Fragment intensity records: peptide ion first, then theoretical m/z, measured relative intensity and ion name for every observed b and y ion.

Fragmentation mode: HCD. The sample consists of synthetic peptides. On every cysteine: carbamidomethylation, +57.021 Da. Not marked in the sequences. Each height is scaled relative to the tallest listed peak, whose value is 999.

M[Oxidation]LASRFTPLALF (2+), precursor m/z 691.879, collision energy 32
166.09(509) = y1
261.13(250) = b2
279.17(899) = y2
332.16(130) = b3
350.21(40) = y3
361.69(20) = b6 2+
412.21(519) = b7 2+
460.74(879) = b8 2+
517.28(729) = b9 2+
552.80(579) = b10 2+
560.34(130) = y5
575.30(40) = b5
609.34(30) = b11 2+
722.37(40) = b6
823.41(569) = b7
1033.55(290) = b9
1051.59(50) = y9
1104.59(999) = b10
1122.63(90) = y10
1217.67(90) = b11

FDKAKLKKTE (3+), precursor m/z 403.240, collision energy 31
148.06(200) = y1
249.11(150) = y2
263.10(130) = b2
309.69(30) = y5 2+
373.74(30) = y6 2+
377.20(160) = y3
409.26(110) = y7 2+
462.23(40) = b4
473.31(480) = y8 2+
480.31(60) = b8 2+
505.30(170) = y4
530.82(999) = y9 2+
618.38(120) = y5
746.48(100) = y6
817.51(110) = y7

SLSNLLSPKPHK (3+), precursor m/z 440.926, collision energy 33
147.11(219) = y1
191.12(16) = y3 2+
201.12(593) = b2
284.17(140) = y2
288.16(31) = b3
303.69(78) = y5 2+
347.21(140) = y6 2+
381.22(999) = y3
402.20(47) = b4
403.75(78) = y7 2+
460.29(187) = y8 2+
509.32(156) = y4
515.28(94) = b5
517.31(94) = y9 2+
519.30(31) = b10 2+
560.83(531) = y10 2+
606.37(640) = y5
617.37(31) = y11 2+
693.40(952) = y6
806.49(546) = y7
919.57(140) = y8

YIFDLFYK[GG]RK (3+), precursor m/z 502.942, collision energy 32
147.11(20) = y1
277.15(70) = b2
303.21(30) = y2
354.71(30) = y4 2+
428.25(110) = y5 2+
484.79(360) = y6 2+
542.30(210) = y7 2+
545.35(70) = y3
615.84(999) = y8 2+
672.38(190) = y9 2+
708.42(230) = y4
855.48(210) = y5
968.57(90) = y6
1083.59(80) = y7
1230.66(10) = y8

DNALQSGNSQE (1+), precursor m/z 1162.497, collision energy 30
230.08(330) = b2
276.12(130) = y2
301.11(999) = b3
363.15(110) = y3
414.20(330) = b4
534.22(50) = y5
542.26(110) = b5
621.25(230) = y6
629.29(110) = b6
749.31(150) = y7
887.39(140) = b9

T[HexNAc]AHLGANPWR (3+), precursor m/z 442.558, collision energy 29
175.12(80) = y1
229.63(20) = y3 2+
361.20(20) = y2
458.25(130) = y3
475.75(999) = y8 2+
511.27(80) = y9 2+
572.29(70) = y4
643.33(80) = y5
700.35(929) = y6
813.44(639) = y7
950.50(70) = y8

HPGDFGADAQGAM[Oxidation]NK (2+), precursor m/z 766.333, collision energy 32
147.11(70) = y1
235.12(999) = b2
261.16(190) = y2
408.19(90) = y3
527.22(90) = b11 2+
536.25(120) = y5
697.80(370) = y14 2+
735.35(100) = y7
797.32(80) = b8
850.37(90) = y8
868.36(70) = b9
978.43(200) = y10
996.42(60) = b10
1124.48(60) = b12
1125.50(110) = y11
1240.53(60) = y12
1297.55(210) = y13
1394.60(70) = y14

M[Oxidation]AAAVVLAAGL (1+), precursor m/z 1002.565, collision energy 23
290.12(20) = b3
361.15(60) = b4
444.28(20) = y5
460.22(210) = b5
543.35(90) = y6
559.29(390) = b6
642.42(30) = y7
672.37(519) = b7
713.46(20) = y8
743.41(779) = b8
814.45(999) = b9
871.47(360) = b10